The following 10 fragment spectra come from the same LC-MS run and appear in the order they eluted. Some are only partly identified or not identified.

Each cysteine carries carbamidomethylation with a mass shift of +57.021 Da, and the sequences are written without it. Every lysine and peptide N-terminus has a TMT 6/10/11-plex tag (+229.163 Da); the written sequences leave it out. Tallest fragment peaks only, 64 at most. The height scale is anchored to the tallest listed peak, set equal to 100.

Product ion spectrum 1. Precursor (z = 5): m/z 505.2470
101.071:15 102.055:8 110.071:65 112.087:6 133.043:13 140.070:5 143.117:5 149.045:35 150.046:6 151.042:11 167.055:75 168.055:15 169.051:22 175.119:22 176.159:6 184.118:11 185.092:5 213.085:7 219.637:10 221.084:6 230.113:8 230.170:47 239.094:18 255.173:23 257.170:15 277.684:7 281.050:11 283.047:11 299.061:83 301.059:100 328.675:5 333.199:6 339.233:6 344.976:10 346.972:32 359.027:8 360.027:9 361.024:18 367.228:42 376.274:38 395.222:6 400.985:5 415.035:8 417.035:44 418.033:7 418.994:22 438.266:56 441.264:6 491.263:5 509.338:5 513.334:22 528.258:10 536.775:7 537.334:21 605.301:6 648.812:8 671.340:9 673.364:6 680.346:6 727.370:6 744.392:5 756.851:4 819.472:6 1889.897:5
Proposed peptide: HAVQETDDTSHQEAACHK 99%
Assigned peaks:
101.071 15 immonium Q
102.055 8 immonium E
110.071 65 immonium H
112.087 6 unknown
133.043 13 immonium C(cam)
140.070 5 unknown
143.117 5 unknown
149.045 35 unknown
150.046 6 unknown
151.042 11 unknown
167.055 75 unknown
168.055 15 unknown
169.051 22 unknown
175.119 22 unknown
176.159 6 unknown
184.118 11 b1(2+)
185.092 5 unknown
213.085 7 unknown
219.637 10 b2(2+)
221.084 6 unknown
230.113 8 unknown
230.170 47 tag ion
239.094 18 unknown
255.173 23 unknown
257.170 15 y2(2+)
277.684 7 unknown
281.050 11 unknown
283.047 11 unknown
299.061 83 unknown
301.059 100 unknown
328.675 5 y3-NH3(2+)
333.199 6 b4(2+)
339.233 6 a1
344.976 10 unknown
346.972 32 unknown
359.027 8 unknown
360.027 9 unknown
361.024 18 unknown
367.228 42 b1
376.274 38 y1
395.222 6 unknown
400.985 5 unknown
415.035 8 unknown
417.035 44 unknown
418.033 7 unknown
418.994 22 unknown
438.266 56 b2
441.264 6 unknown
491.263 5 unknown
509.338 5 a3
513.334 22 y2
528.258 10 y7-NH3(2+)
536.775 7 y7(2+)
537.334 21 b3
605.301 6 y8(2+)
648.812 8 y9(2+)
671.340 9 unknown
673.364 6 y3
680.346 6 unknown
727.370 6 y4-NH3
744.392 5 unknown
756.851 4 y11(2+)
819.472 6 unknown
1889.897 5 unknown

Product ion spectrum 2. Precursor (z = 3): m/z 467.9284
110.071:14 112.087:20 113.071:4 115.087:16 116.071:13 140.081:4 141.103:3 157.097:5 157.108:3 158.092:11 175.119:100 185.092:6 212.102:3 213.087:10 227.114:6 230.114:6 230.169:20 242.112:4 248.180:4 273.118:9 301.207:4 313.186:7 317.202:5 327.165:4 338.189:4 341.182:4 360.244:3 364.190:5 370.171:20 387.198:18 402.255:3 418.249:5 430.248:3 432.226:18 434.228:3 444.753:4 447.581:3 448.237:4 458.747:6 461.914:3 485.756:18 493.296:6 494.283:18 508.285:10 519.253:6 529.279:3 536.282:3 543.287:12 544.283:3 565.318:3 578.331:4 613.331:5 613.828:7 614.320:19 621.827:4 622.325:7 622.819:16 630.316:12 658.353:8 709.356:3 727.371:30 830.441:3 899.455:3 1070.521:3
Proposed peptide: unidentified

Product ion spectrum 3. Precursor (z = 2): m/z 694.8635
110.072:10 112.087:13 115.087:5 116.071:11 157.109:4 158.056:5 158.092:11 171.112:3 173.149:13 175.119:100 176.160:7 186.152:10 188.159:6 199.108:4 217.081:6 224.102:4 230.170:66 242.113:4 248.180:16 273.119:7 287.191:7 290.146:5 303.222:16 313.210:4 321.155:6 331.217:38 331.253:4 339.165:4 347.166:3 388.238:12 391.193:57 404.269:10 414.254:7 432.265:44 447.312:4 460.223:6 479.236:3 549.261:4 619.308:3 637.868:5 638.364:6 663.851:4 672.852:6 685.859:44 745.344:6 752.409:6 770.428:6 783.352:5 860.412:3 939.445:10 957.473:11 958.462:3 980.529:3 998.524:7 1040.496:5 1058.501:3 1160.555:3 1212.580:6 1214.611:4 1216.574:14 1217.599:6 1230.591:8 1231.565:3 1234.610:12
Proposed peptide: TTPP(ox)QLDTDR 65%; TTP(ox)PQLDTDR 5%
These differ only in where the modification sits.
Assigned peaks, taking the likeliest candidate:
110.072 10 unknown
112.087 13 immonium R-NH3
115.087 5 unknown
116.071 11 unknown
157.109 4 y1-H2O
158.056 5 unknown
158.092 11 y1-NH3
171.112 3 TP-CO internal
173.149 13 unknown
175.119 100 y1
176.160 7 unknown
186.152 10 unknown
188.159 6 unknown
199.108 4 TP internal
217.081 6 DT internal
224.102 4 unknown
230.170 66 tag ion
242.113 4 P(ox)Q internal
248.180 16 unknown
273.119 7 y2-NH3
287.191 7 unknown
290.146 5 y2
303.222 16 a1
313.210 4 unknown
321.155 6 unknown
331.217 38 b1
331.253 4 unknown
339.165 4 PP(ox)Q internal
347.166 3 unknown
388.238 12 unknown
391.193 57 y3
404.269 10 a2
414.254 7 b2-H2O
432.265 44 b2
447.312 4 unknown
460.223 6 unknown
479.236 3 y8(2+)
549.261 4 unknown
619.308 3 y5
637.868 5 unknown
638.364 6 unknown
663.851 4 unknown
672.852 6 unknown
685.859 44 p-H2O(2+)
745.344 6 unknown
752.409 6 b5-H2O
770.428 6 b5
783.352 5 unknown
860.412 3 y7
939.445 10 y8-H2O
957.473 11 y8
958.462 3 unknown
980.529 3 b7-H2O
998.524 7 b7
1040.496 5 y9-H2O
1058.501 3 y9
1160.555 3 unknown
1212.580 6 unknown
1214.611 4 b9
1216.574 14 unknown
1217.599 6 unknown
1230.591 8 unknown
1231.565 3 unknown
1234.610 12 unknown

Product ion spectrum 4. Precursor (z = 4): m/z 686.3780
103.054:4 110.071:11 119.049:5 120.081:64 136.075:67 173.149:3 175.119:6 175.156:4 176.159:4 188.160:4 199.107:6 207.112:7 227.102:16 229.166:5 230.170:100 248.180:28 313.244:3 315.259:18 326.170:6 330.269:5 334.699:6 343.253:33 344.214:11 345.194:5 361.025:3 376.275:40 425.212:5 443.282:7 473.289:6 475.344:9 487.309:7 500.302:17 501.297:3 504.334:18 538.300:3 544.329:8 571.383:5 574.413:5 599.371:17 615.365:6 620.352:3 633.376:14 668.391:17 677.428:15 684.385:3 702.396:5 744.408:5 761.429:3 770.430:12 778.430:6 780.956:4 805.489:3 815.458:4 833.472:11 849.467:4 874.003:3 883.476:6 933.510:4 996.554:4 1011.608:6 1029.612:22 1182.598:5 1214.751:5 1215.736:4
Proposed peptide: NVGVSFYADKP(ox)EVTQEQK 60%
Assigned peaks:
103.054 4 unknown
110.071 11 unknown
119.049 5 unknown
120.081 64 immonium F
136.075 67 immonium Y
173.149 3 unknown
175.119 6 unknown
175.156 4 unknown
176.159 4 unknown
188.160 4 unknown
199.107 6 unknown
207.112 7 unknown
227.102 16 unknown
229.166 5 unknown
230.170 100 tag ion
248.180 28 unknown
313.244 3 unknown
315.259 18 unknown
326.170 6 unknown
330.269 5 unknown
334.699 6 unknown
343.253 33 unknown
344.214 11 b1
345.194 5 unknown
361.025 3 unknown
376.275 40 y1
425.212 5 unknown
443.282 7 b2
473.289 6 DK internal
475.344 9 unknown
487.309 7 y2-NH3
500.302 17 b3
501.297 3 unknown
504.334 18 y2
538.300 3 unknown
544.329 8 ADK internal
571.383 5 unknown
574.413 5 unknown
599.371 17 b4
615.365 6 y3-H2O
620.352 3 unknown
633.376 14 y3
668.391 17 b5-H2O
677.428 15 unknown
684.385 3 unknown
702.396 5 unknown
744.408 5 y4-NH3
761.429 3 y4
770.430 12 b10(2+)
778.430 6 unknown
780.956 4 y9(2+)
805.489 3 unknown
815.458 4 b6-H2O
833.472 11 b6
849.467 4 unknown
874.003 3 unknown
883.476 6 unknown
933.510 4 unknown
996.554 4 unknown
1011.608 6 unknown
1029.612 22 unknown
1182.598 5 b9
1214.751 5 unknown
1215.736 4 unknown

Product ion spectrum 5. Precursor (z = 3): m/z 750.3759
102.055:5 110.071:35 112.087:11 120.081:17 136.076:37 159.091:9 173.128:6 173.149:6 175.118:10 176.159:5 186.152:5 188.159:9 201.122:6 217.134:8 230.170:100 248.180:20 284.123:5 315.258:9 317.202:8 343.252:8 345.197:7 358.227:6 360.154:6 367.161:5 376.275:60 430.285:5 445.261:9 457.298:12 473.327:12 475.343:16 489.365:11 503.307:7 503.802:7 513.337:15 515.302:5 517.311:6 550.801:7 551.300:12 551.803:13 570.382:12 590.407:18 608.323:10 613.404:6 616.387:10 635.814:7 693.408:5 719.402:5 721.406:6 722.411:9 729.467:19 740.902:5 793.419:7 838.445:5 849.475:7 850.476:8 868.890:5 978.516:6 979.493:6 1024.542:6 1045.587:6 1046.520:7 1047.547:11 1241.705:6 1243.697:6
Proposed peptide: IFTSDADFSGITDDHK with a sodium ion in place of a proton (+21.982 Da) (unlocalised) 40%
Assigned peaks:
102.055 5 unknown
110.071 35 immonium H
112.087 11 unknown
120.081 17 immonium F
136.076 37 unknown
159.091 9 unknown
173.128 6 unknown
173.149 6 unknown
175.118 10 unknown
176.159 5 unknown
186.152 5 unknown
188.159 9 unknown
201.122 6 unknown
217.134 8 unknown
230.170 100 tag ion
248.180 20 unknown
284.123 5 unknown
315.258 9 a1
317.202 8 unknown
343.252 8 b1
345.197 7 unknown
358.227 6 unknown
360.154 6 unknown
367.161 5 unknown
376.275 60 y1
430.285 5 unknown
445.261 9 unknown
457.298 12 unknown
473.327 12 unknown
475.343 16 unknown
489.365 11 unknown
503.307 7 unknown
503.802 7 unknown
513.337 15 y2
515.302 5 unknown
517.311 6 unknown
550.801 7 unknown
551.300 12 unknown
551.803 13 unknown
570.382 12 unknown
590.407 18 unknown
608.323 10 unknown
613.404 6 unknown
616.387 10 unknown
635.814 7 y9(2+)
693.408 5 unknown
719.402 5 unknown
721.406 6 unknown
722.411 9 unknown
729.467 19 unknown
740.902 5 unknown
793.419 7 b5
838.445 5 unknown
849.475 7 unknown
850.476 8 unknown
868.890 5 unknown
978.516 6 unknown
979.493 6 b7
1024.542 6 unknown
1045.587 6 unknown
1046.520 7 unknown
1047.547 11 unknown
1241.705 6 unknown
1243.697 6 unknown

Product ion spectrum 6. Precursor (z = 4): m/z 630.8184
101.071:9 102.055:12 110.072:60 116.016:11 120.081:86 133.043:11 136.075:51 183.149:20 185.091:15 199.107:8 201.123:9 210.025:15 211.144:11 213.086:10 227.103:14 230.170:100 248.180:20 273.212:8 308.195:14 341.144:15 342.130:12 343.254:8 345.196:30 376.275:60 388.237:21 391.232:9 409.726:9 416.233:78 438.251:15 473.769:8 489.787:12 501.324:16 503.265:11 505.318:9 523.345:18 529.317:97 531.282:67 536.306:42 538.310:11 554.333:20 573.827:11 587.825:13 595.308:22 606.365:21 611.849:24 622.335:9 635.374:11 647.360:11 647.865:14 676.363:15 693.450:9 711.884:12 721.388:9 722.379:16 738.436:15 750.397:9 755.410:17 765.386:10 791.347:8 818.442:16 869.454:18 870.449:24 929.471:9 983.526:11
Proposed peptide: ADSCQLDYSQGPCLGLFK selected as M+3 55%; ADSCQLDYSQ(deam)GPCLGLFK selected as M+2 10%
The extra dalton could be deamidation or an isotope peak.
Assigned peaks, taking the likeliest candidate:
101.071 9 immonium Q
102.055 12 unknown
110.072 60 unknown
116.016 11 unknown
120.081 86 immonium F
133.043 11 immonium C(cam)
136.075 51 immonium Y
183.149 20 unknown
185.091 15 unknown
199.107 8 unknown
201.123 9 unknown
210.025 15 unknown
211.144 11 unknown
213.086 10 unknown
227.103 14 unknown
230.170 100 tag ion
248.180 20 unknown
273.212 8 a1
308.195 14 unknown
341.144 15 unknown
342.130 12 unknown
343.254 8 unknown
345.196 30 unknown
376.275 60 y1
388.237 21 a2
391.232 9 unknown
409.726 9 unknown
416.233 78 b2
438.251 15 unknown
473.769 8 unknown
489.787 12 unknown
501.324 16 unknown
503.265 11 b3
505.318 9 unknown
523.345 18 y2
529.317 97 unknown
531.282 67 unknown
536.306 42 unknown
538.310 11 unknown
554.333 20 unknown
573.827 11 unknown
587.825 13 unknown
595.308 22 unknown
606.365 21 unknown
611.849 24 unknown
622.335 9 unknown
635.374 11 unknown
647.360 11 unknown
647.865 14 unknown
676.363 15 unknown
693.450 9 y4
711.884 12 unknown
721.388 9 unknown
722.379 16 unknown
738.436 15 unknown
750.397 9 unknown
755.410 17 unknown
765.386 10 unknown
791.347 8 b5
818.442 16 unknown
869.454 18 unknown
870.449 24 unknown
929.471 9 unknown
983.526 11 unknown

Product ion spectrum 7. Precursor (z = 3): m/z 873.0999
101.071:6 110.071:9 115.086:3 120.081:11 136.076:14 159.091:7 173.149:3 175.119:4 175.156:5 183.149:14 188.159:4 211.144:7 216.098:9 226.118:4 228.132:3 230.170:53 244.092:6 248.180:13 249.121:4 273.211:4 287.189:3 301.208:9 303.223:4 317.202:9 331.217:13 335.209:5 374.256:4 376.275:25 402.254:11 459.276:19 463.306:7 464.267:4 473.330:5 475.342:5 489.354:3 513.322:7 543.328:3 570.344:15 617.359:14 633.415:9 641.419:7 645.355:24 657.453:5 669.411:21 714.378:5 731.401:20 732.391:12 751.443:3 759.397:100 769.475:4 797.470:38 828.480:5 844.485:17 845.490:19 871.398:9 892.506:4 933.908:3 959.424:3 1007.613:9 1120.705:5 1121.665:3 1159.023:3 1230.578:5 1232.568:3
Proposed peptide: AYYEDSPQQVFSAEFEVK + a sodium ion in place of a proton (+21.982 Da) (site open) 30%
Assigned peaks:
101.071 6 immonium Q
110.071 9 unknown
115.086 3 unknown
120.081 11 immonium F
136.076 14 immonium Y
159.091 7 unknown
173.149 3 unknown
175.119 4 unknown
175.156 5 unknown
183.149 14 unknown
188.159 4 unknown
211.144 7 unknown
216.098 9 unknown
226.118 4 unknown
228.132 3 unknown
230.170 53 tag ion
244.092 6 unknown
248.180 13 unknown
249.121 4 unknown
273.211 4 a1
287.189 3 unknown
301.208 9 b1
303.223 4 unknown
317.202 9 unknown
331.217 13 unknown
335.209 5 unknown
374.256 4 unknown
376.275 25 y1
402.254 11 unknown
459.276 19 unknown
463.306 7 unknown
464.267 4 b2
473.330 5 unknown
475.342 5 y2
489.354 3 unknown
513.322 7 unknown
543.328 3 unknown
570.344 15 unknown
617.359 14 unknown
633.415 9 unknown
641.419 7 unknown
645.355 24 unknown
657.453 5 unknown
669.411 21 unknown
714.378 5 unknown
731.401 20 unknown
732.391 12 unknown
751.443 3 y4
759.397 100 unknown
769.475 4 unknown
797.470 38 unknown
828.480 5 unknown
844.485 17 unknown
845.490 19 unknown
871.398 9 b5
892.506 4 unknown
933.908 3 unknown
959.424 3 unknown
1007.613 9 unknown
1120.705 5 unknown
1121.665 3 unknown
1159.023 3 y17(2+)
1230.578 5 unknown
1232.568 3 unknown

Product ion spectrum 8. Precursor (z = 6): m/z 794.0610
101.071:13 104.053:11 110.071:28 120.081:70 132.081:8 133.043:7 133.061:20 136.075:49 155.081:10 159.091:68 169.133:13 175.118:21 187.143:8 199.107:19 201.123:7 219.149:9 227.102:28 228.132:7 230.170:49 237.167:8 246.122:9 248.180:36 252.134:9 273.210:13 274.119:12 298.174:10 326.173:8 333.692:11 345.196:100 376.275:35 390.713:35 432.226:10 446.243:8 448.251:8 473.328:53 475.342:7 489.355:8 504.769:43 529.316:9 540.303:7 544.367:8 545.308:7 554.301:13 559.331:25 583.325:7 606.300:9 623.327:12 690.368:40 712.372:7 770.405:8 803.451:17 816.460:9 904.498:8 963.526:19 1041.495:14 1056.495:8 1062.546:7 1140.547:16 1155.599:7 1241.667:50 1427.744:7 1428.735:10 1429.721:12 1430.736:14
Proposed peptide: DTLMITGTPEVTCVVVNVGH(ox)DNPEVQFSWFVDDVEVHTAR selected as M+1 30%; DTLMITGTPEVTCVVVNVGHDNPEVQFSW(ox)FVDDVEVHTAR selected as M+1 20%; DTLMITGTP(ox)EVTCVVVNVGHDNPEVQFSWFVDDVEVHTAR selected as M+1 20%; DTLMITGTPEVTCVVVNVGHDNP(ox)EVQFSWFVDDVEVHTAR selected as M+1 15%
These differ only in where the modification sits.
Assigned peaks, taking the likeliest candidate:
101.071 13 immonium Q
104.053 11 immonium M
110.071 28 immonium H
120.081 70 immonium F
132.081 8 unknown
133.043 7 immonium C(cam)
133.061 20 unknown
136.075 49 unknown
155.081 10 unknown
159.091 68 immonium W
169.133 13 unknown
175.118 21 y1
187.143 8 unknown
199.107 19 unknown
201.123 7 unknown
219.149 9 unknown
227.102 28 unknown
228.132 7 unknown
230.170 49 tag ion
237.167 8 unknown
246.122 9 unknown
248.180 36 unknown
252.134 9 unknown
273.210 13 unknown
274.119 12 unknown
298.174 10 unknown
326.173 8 PEV internal
333.692 11 unknown
345.196 100 b1
376.275 35 unknown
390.713 35 unknown
432.226 10 unknown
446.243 8 b2
448.251 8 unknown
473.328 53 unknown
475.342 7 unknown
489.355 8 unknown
504.769 43 unknown
529.316 9 unknown
540.303 7 unknown
544.367 8 unknown
545.308 7 unknown
554.301 13 unknown
559.331 25 b3
583.325 7 y5
606.300 9 unknown
623.327 12 unknown
690.368 40 b4
712.372 7 y6
770.405 8 unknown
803.451 17 b5
816.460 9 unknown
904.498 8 b6
963.526 19 unknown
1041.495 14 y9
1056.495 8 unknown
1062.546 7 unknown
1140.547 16 unknown
1155.599 7 unknown
1241.667 50 unknown
1427.744 7 unknown
1428.735 10 unknown
1429.721 12 unknown
1430.736 14 unknown

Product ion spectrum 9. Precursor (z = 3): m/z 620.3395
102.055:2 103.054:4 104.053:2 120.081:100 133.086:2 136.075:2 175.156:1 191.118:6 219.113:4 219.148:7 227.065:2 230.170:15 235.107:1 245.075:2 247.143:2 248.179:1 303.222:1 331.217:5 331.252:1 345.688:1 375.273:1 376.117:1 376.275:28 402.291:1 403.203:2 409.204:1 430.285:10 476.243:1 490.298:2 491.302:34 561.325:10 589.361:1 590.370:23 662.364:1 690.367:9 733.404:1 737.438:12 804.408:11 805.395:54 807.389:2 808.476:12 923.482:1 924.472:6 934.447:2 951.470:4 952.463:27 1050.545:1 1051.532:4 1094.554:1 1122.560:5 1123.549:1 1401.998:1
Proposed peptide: TVMEN(deam)FVAFVDK 99%
Assigned peaks:
102.055 2 immonium E
103.054 4 unknown
104.053 2 immonium M
120.081 100 immonium F
133.086 2 unknown
136.075 2 unknown
175.156 1 unknown
191.118 6 AF-CO internal
219.113 4 AF internal
219.148 7 FV-CO internal
227.065 2 EN(deam)-H2O internal
230.170 15 tag ion
235.107 1 unknown
245.075 2 EN(deam) internal
247.143 2 FV internal
248.179 1 unknown
303.222 1 a1
331.217 5 b1
331.252 1 unknown
345.688 1 unknown
375.273 1 unknown
376.117 1 MEN(deam) internal
376.275 28 y1
402.291 1 a2
403.203 2 unknown
409.204 1 unknown
430.285 10 b2
476.243 1 unknown
490.298 2 unknown
491.302 34 y2
561.325 10 b3
589.361 1 unknown
590.370 23 y3
662.364 1 unknown
690.367 9 b4
733.404 1 unknown
737.438 12 y4
804.408 11 unknown
805.395 54 b5
807.389 2 unknown
808.476 12 y5
923.482 1 unknown
924.472 6 a6
934.447 2 b6-H2O
951.470 4 unknown
952.463 27 b6
1050.545 1 unknown
1051.532 4 b7
1094.554 1 unknown
1122.560 5 b8
1123.549 1 unknown
1401.998 1 unknown

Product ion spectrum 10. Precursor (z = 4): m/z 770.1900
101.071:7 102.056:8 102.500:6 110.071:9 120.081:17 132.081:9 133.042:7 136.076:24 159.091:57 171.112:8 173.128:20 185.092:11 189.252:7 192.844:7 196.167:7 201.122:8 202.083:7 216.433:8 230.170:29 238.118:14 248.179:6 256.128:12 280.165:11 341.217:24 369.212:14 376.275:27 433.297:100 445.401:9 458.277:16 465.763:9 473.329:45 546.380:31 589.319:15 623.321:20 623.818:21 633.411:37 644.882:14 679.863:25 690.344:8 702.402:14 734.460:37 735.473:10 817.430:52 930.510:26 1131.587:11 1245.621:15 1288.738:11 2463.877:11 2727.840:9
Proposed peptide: MVEVVQN(deam)QSKKADGTPNQGK selected as M+2 35%; MVEVVQNQ(deam)SKKADGTPNQGK selected as M+2 5%; MVEVVQ(deam)NQSKKADGTPNQGK selected as M+2 5%
Assigned peaks, taking the likeliest candidate:
101.071 7 immonium Q
102.056 8 immonium E
102.500 6 unknown
110.071 9 unknown
120.081 17 unknown
132.081 9 unknown
133.042 7 unknown
136.076 24 unknown
159.091 57 unknown
171.112 8 unknown
173.128 20 unknown
185.092 11 unknown
189.252 7 unknown
192.844 7 unknown
196.167 7 unknown
201.122 8 unknown
202.083 7 unknown
216.433 8 unknown
230.170 29 tag ion
238.118 14 GTP-H2O internal
248.179 6 unknown
256.128 12 GTP internal
280.165 11 unknown
341.217 24 unknown
369.212 14 unknown
376.275 27 y1
433.297 100 y2
445.401 9 unknown
458.277 16 unknown
465.763 9 y7(2+)
473.329 45 unknown
546.380 31 unknown
589.319 15 b3
623.321 20 unknown
623.818 21 unknown
633.411 37 unknown
644.882 14 unknown
679.863 25 unknown
690.344 8 unknown
702.402 14 unknown
734.460 37 unknown
735.473 10 unknown
817.430 52 unknown
930.510 26 y7
1131.587 11 unknown
1245.621 15 b9
1288.738 11 unknown
2463.877 11 unknown
2727.840 9 unknown

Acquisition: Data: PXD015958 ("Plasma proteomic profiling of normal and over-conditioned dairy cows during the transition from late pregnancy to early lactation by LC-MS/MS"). The sample under study is from Bos taurus. Conditions of this sample: strain: Holstein; material: blood plasma. Protein digestion was performed with trypsin. The instrument in this experiment was Q Exactive Plus.